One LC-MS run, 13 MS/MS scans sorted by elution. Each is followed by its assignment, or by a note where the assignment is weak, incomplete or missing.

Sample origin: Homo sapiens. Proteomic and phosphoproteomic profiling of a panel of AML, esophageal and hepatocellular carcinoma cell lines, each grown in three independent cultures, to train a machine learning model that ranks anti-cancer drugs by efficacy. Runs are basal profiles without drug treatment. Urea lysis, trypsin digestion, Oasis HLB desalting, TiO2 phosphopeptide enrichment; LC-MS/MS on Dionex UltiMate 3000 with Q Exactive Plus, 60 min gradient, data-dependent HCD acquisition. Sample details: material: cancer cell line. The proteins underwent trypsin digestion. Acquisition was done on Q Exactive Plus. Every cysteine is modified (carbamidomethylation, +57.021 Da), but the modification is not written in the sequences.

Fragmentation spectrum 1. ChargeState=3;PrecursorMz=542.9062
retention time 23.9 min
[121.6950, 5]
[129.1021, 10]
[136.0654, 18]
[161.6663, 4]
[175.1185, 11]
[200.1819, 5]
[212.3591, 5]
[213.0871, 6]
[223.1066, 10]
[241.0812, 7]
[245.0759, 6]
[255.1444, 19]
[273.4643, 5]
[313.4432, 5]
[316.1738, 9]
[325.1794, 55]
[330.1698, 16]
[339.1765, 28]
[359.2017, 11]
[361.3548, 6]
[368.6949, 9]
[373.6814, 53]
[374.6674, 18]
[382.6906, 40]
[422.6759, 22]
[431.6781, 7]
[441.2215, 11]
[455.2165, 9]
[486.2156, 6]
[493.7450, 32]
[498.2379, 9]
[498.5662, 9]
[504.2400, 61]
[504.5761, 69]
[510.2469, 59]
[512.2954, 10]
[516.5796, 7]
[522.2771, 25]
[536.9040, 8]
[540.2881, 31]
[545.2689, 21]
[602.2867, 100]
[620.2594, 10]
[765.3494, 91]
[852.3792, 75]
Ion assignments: 175.1185 y1, 255.1444 y2-NH3, 339.1765 b7-H3PO4++, 359.2017 y3, 374.6674 y7-NH3++, 382.6906 b8-H3PO4++, 422.6759 b8-H2O++, 431.6781 b8++, 486.2156 y9-H2O++, 510.2469 parent-H3PO4+++, 536.9040 parent-H2O+++, 540.2881 b6-H3PO4, 545.2689 y5, 602.2867 y6, 620.2594 b6-H2O, 765.3494 y7, 852.3792 y8
Interpretation: RLS(+79.97)GGSHSYGGESPR
Confidence: low, 50%
Alternatives: RLSGGS(+79.97)HSYGGESPR - low, 50%
Positional isomers that this scan does not fully resolve.

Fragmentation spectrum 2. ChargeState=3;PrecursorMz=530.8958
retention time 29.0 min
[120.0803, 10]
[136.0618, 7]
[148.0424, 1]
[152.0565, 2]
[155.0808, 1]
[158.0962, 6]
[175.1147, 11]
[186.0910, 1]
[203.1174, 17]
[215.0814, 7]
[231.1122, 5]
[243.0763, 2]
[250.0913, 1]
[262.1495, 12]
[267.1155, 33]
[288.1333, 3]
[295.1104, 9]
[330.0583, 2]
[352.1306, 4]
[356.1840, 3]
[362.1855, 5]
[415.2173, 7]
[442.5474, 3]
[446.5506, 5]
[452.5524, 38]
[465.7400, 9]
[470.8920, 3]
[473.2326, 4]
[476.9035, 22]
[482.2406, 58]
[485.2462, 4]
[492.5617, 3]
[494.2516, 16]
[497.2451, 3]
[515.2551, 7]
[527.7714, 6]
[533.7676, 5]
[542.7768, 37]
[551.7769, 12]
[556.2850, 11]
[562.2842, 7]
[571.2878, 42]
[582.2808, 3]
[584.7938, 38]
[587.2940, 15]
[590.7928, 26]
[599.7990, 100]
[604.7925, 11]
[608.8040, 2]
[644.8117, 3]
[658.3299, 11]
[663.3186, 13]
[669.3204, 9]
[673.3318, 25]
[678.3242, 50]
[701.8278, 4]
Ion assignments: 120.0803 immonium F, 155.0808 GP internal, 215.0814 y3++, 231.1122 b2-CH4SO, 262.1495 y2, 267.1155 a2, 288.1333 b3-CH4SO, 295.1104 b2, 352.1306 b3, 415.2173 y8-H3PO4++, 465.7400 y9-H3PO4++, 494.2516 y10-H3PO4++, 515.2551 y5-H3PO4, 542.7768 y11-H3PO4++, 571.2878 y12-H3PO4++, 599.7990 y13-H3PO4++, 673.3318 y14-H3PO4++
Interpretation: M(+15.99)FGGPGTASRPSS(+79.97)SR
Confidence: low, 40%
Alternatives: M(+15.99)FGGPGTASRPS(+79.97)SSR - very low, 35%; M(+15.99)FGGPGTAS(+79.97)RPSSSR - very low, 10%; M(+15.99)FGGPGTASRPSSS(+79.97)R - very low, 10%
Positional isomers that this scan does not fully resolve.

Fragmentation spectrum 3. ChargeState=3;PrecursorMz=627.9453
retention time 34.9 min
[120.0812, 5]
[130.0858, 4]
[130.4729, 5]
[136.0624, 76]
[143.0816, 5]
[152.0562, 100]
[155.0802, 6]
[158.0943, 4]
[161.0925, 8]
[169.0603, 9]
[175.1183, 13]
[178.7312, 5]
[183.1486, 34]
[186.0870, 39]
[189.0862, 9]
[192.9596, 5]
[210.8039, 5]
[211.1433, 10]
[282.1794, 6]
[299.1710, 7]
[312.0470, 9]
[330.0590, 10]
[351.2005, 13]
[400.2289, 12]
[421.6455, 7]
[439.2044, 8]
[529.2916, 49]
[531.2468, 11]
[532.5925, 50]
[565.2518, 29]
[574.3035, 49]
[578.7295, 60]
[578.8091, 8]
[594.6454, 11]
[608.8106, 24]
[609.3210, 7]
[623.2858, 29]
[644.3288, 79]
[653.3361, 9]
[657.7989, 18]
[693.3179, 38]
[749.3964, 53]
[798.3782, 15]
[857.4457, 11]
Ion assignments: 158.0943 y1-NH3, 161.0925 a2, 175.1183 y1, 189.0862 b2, 282.1794 PLA internal, 400.2289 y3, 439.2044 y7++, 531.2468 y9++, 565.2518 y15+++, 574.3035 y11-H3PO4++, 609.3210 b13-H3PO4++, 623.2858 y11++, 657.7989 y12-H3PO4++, 693.3179 y13-H3PO4++, 798.3782 y15-H3PO4++
Interpretation: STPLAS(+79.97)PSPSPGRS(+79.97)PQR
Confidence: moderate, 80%
Alternatives: STPLAS(+79.97)PSPS(+79.97)PGRSPQR - very low, 15%
Positional isomers that this scan does not fully resolve.

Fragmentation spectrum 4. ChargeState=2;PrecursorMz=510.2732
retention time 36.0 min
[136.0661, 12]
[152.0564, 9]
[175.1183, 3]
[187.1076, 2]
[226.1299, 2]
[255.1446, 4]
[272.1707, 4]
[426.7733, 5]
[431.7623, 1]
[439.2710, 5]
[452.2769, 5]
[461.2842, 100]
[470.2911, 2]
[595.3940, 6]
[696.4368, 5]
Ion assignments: 175.1183 y1, 226.1299 b2-H3PO4, 255.1446 y2-NH3, 272.1707 y2, 426.7733 y7++, 461.2842 parent-H3PO4++, 595.3940 y5, 696.4368 y6
Interpretation: S(+79.97)RTPLLPR
Confidence: very high, 99%
Mods: phosphorylation on S1 | Formula: C41H75N14O14P

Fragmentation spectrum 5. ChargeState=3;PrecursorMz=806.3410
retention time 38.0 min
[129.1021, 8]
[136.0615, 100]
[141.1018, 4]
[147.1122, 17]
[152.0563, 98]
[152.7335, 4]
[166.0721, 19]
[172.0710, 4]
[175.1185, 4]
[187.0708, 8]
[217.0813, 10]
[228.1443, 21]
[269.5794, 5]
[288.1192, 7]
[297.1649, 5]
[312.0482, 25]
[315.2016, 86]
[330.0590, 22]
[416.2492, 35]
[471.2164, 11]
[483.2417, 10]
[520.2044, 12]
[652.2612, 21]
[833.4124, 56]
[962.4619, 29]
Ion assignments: 129.1021 y1-H2O, 147.1122 y1, 172.0710 NG internal, 187.0708 GE internal, 217.0813 SE internal, 228.1443 b2, 288.1192 ASE internal, 297.1649 b3-H3PO4, 315.2016 y3, 416.2492 y4, 471.2164 b9-H3PO4++, 483.2417 b4-H3PO4, 520.2044 b9++, 652.2612 b5, 833.4124 y8, 962.4619 y9
Interpretation: RAS(+79.97)WASENGETDAEGTQMTPAK
Confidence: high, 85%
Mods: phosphorylation on S3 | Formula: C95H150N29O41PS

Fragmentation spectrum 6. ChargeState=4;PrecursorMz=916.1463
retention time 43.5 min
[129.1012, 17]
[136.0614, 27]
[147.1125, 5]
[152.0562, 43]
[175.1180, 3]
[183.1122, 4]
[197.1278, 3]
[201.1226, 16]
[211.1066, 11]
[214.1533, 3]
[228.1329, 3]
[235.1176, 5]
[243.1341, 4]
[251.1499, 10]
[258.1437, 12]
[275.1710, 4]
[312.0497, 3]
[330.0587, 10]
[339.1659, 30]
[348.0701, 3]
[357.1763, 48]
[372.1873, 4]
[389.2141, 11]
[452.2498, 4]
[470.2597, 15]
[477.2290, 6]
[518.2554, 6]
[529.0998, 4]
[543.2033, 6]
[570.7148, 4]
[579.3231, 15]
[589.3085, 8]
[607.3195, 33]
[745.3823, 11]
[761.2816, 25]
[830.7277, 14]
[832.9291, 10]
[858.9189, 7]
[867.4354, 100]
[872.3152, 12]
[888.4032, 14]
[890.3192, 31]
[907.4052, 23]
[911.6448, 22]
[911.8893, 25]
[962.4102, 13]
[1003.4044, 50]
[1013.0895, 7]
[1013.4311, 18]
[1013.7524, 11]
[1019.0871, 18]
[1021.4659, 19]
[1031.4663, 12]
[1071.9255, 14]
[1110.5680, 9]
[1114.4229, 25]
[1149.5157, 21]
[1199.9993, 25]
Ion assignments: 129.1012 y1-H2O, 147.1125 y1, 201.1226 a2, 211.1066 b2-H2O, 228.1329 VQ internal, 235.1176 HP internal, 243.1341 EI internal, 251.1499 IH internal, 258.1437 y2-NH3, 275.1710 y2, 339.1659 b3-H2O, 357.1763 b3, 372.1873 y3-NH3, 389.2141 y3, 452.2498 b4-H2O, 470.2597 b4, 518.2554 y4, 543.2033 PDSDQ internal, 579.3231 a5, 589.3085 b5-H2O, 607.3195 b5, 761.2816 y5, 872.3152 y6-H2O, 890.3192 y6, 911.6448 parent-H2O++++, 911.8893 parent-NH3++++, 1003.4044 y7, 1019.0871 y26+++, 1021.4659 b9, 1071.9255 y17++, 1149.5157 b10
Interpretation: EVQIHPDSDQISGLHGNSFHSEDEIEY(+79.97)ENQK
Confidence: high, 90%
Mods: phosphorylation on Y27 | Formula: C152H226N43O61P

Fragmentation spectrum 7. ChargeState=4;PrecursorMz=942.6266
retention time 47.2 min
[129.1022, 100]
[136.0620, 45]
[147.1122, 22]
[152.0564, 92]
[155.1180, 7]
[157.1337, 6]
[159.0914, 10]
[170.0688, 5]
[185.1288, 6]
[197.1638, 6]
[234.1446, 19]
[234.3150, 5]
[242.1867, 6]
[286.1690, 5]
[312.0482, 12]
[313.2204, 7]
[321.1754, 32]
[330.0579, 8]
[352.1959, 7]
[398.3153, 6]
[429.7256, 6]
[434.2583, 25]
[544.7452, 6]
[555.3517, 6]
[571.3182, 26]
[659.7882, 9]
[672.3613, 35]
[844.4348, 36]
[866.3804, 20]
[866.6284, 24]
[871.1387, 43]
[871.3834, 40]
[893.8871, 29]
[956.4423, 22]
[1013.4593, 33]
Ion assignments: 129.1022 y1-H2O, 147.1122 y1, 159.0914 immonium W, 234.1446 y2, 242.1867 b2, 286.1690 y5++, 313.2204 b3, 321.1754 y3, 352.1959 THL internal, 429.7256 y7++, 434.2583 y4, 544.7452 y9++, 555.3517 b5, 571.3182 y5, 672.3613 y6, 956.4423 y8-NH3, 1013.4593 b18-H3PO4++
Interpretation: KIALES(+79.97)EGRPEEQMESDNCS(+79.97)GGDDDWTHLSSK
Confidence: low, 50%
Alternatives: KIALESEGRPEEQMES(+79.97)DNCS(+79.97)GGDDDWTHLSSK - very low, 35%
Positional isomers that this scan does not fully resolve.

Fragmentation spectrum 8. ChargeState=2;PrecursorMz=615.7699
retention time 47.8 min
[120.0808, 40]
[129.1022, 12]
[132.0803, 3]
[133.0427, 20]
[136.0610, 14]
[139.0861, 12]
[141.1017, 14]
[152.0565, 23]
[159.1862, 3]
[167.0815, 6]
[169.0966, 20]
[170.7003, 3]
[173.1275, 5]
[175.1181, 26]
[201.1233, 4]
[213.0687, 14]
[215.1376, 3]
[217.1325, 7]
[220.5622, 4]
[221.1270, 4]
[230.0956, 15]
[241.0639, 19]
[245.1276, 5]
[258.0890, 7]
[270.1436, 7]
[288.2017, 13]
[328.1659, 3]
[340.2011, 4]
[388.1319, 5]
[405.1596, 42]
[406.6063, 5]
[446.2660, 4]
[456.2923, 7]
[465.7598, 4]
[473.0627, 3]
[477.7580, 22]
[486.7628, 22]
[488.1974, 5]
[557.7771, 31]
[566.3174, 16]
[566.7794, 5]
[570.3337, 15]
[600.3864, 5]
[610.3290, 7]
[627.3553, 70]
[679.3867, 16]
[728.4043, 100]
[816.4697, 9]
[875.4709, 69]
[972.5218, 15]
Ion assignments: 120.0808 immonium F, 133.0427 a1, 175.1181 y1, 217.1325 PF-CO internal, 230.0956 a2, 245.1276 PF internal, 258.0890 b2, 288.2017 y2, 405.1596 b3, 456.2923 y4-H3PO4, 486.7628 y9-H3PO4++, 488.1974 b4-H2O, 566.7794 parent-H3PO4++, 570.3337 y5-H3PO4, 627.3553 y6-H3PO4, 728.4043 y7-H3PO4, 875.4709 y8-H3PO4, 972.5218 y9-H3PO4
Interpretation: CPFTGNVS(+79.97)IR
Confidence: very high, 99%
Mods: phosphorylation on S8 | Formula: C49H80N15O18PS

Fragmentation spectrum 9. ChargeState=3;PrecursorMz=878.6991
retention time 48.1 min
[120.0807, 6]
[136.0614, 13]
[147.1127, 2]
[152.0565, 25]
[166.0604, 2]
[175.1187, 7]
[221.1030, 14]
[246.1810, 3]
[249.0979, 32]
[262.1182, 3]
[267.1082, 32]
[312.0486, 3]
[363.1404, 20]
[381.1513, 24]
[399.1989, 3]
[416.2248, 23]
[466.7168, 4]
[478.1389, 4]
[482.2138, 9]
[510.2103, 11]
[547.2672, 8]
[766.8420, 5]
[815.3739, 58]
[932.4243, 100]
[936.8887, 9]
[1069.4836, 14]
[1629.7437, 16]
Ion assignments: 120.0807 immonium F, 175.1187 y1, 249.0979 b2-H2O, 262.1182 NF internal, 267.1082 b2, 363.1404 b3-H2O, 381.1513 b3, 399.1989 y4-NH3, 416.2248 y4, 466.7168 y9++, 478.1389 SFY(+79.97) internal, 510.2103 b4-H2O, 547.2672 y5, 766.8420 y14++, 815.3739 y15++, 932.4243 y9, 936.8887 y16++, 1069.4836 y10, 1629.7437 y15
Interpretation: EHNFSFY(+79.97)PTFQSHPNSSMPGSR
Confidence: moderate, 80%
Alternatives: EHNFS(+79.97)FYPTFQSHPNSSMPGSR - very low, 10%
Positional isomers that this scan does not fully resolve.

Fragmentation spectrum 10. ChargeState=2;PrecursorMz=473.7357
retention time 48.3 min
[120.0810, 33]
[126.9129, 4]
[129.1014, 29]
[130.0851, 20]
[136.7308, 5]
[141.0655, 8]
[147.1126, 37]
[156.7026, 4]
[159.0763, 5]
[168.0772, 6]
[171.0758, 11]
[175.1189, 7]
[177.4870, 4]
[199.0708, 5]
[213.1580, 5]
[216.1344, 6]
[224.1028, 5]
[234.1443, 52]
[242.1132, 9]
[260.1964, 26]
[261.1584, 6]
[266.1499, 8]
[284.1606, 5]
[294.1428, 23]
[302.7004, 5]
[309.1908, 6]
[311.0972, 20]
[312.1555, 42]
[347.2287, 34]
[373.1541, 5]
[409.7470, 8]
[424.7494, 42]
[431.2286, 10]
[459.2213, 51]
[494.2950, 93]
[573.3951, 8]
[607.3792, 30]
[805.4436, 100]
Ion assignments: 120.0810 immonium F, 129.1014 y1-H2O, 130.0851 y1-NH3, 141.0655 b2-H3PO4, 147.1126 y1, 216.1344 y2-H2O, 234.1443 y2, 242.1132 b3-H3PO4, 261.1584 IF internal, 347.2287 y3, 424.7494 parent-H3PO4++, 494.2950 y4, 607.3792 y5
Interpretation: AS(+79.97)TIFLSK
Confidence: moderate, 75%
Alternatives: AST(+79.97)IFLSK - very low, 25%
Positional isomers that this scan does not fully resolve.

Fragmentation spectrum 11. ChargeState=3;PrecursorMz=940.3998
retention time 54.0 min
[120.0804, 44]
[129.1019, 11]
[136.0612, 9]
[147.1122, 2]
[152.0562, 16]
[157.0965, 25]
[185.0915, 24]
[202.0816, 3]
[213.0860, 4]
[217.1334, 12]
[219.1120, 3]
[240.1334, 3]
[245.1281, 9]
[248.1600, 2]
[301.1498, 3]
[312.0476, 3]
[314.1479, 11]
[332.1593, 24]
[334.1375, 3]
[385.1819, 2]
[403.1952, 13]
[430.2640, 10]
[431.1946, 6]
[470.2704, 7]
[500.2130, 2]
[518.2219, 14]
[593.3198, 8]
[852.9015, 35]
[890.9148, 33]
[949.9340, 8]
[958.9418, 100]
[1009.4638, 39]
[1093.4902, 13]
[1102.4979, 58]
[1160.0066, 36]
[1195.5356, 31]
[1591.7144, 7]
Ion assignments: 120.0804 immonium F, 129.1019 y1-H2O, 147.1122 y1, 157.0965 a2, 185.0915 b2, 213.0860 PD internal, 217.1334 PF-CO internal, 219.1120 FA internal, 245.1281 PF internal, 248.1600 y2, 314.1479 b3-H2O, 332.1593 b3, 334.1375 FAD internal, 385.1819 b4-H2O, 403.1952 b4, 430.2640 y4-H3PO4, 500.2130 b5-H2O, 518.2219 b5, 852.9015 y14-H3PO4++, 958.9418 y16-H3PO4++, 1009.4638 y17-H3PO4++, 1102.4979 y19-H3PO4++, 1160.0066 y20-H3PO4++, 1195.5356 y21-H3PO4++, 1591.7144 y13-H3PO4
Interpretation: SPFADGETPDICMDNIRENEIS(+79.97)TK
Confidence: high, 95%
Mods: phosphorylation on S22 | Formula: C113H180N31O47PS2

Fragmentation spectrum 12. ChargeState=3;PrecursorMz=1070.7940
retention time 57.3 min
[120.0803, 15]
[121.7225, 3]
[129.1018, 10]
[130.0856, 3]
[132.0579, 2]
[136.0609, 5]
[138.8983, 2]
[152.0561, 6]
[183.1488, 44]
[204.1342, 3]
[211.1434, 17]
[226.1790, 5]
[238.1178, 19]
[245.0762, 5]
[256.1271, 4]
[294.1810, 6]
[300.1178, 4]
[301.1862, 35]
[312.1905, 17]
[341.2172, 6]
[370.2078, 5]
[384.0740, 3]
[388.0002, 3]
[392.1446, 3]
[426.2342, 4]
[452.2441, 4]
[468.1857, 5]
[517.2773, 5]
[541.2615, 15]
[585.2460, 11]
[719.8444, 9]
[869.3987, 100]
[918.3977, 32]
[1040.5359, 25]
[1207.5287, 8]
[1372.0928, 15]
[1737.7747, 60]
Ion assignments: 120.0803 immonium F, 129.1018 y1-H2O, 130.0856 y1-NH3, 183.1488 PI-CO internal, 204.1342 y2, 211.1434 PI internal, 238.1178 b3-H2O, 245.0762 ED internal, 256.1271 b3, 294.1810 PIT-H2O internal, 300.1178 PSD internal, 301.1862 y3, 312.1905 PIT internal, 370.2078 y4-H3PO4, 392.1446 DEF internal, 426.2342 PITN internal, 452.2441 b5-H2O, 468.1857 y4, 517.2773 y5-H3PO4, 541.2615 PITND internal, 719.8444 y13-H3PO4++, 869.3987 y16-H3PO4++, 918.3977 y16++, 1207.5287 y22-H3PO4++, 1372.0928 b25++, 1737.7747 y16-H3PO4
Interpretation: ASPITNDGEDEFVPSDGLDKDEYTFS(+79.97)PGK
Confidence: high, 90%
Mods: phosphorylation on S26 | Formula: C136H201N32O56P

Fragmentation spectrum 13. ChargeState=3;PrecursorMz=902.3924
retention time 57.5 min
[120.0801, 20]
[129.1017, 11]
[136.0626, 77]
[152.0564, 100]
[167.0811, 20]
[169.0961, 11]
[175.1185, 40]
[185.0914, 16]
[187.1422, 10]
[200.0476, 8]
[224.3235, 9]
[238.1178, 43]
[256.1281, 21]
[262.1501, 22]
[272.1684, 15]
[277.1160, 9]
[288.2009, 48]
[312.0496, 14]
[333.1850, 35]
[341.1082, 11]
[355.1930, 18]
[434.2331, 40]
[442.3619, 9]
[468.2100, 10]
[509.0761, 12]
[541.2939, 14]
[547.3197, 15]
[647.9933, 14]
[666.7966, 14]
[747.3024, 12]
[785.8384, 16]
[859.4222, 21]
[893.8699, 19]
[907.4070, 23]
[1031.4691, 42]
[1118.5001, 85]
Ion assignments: 120.0801 immonium F, 175.1185 y1, 238.1178 PSA-H2O internal, 256.1281 PSA internal, 262.1501 y2, 333.1850 y3, 434.2331 y4, 547.3197 y5, 785.8384 y15++, 859.4222 y8-H3PO4, 907.4070 b8, 1031.4691 y10-H3PO4, 1118.5001 y11-H3PO4
Interpretation: VTTEEFEAPMPSAVSGDDS(+79.97)QLTASR
Confidence: high, 90%
Mods: phosphorylation on S19 | Formula: C109H174N29O47PS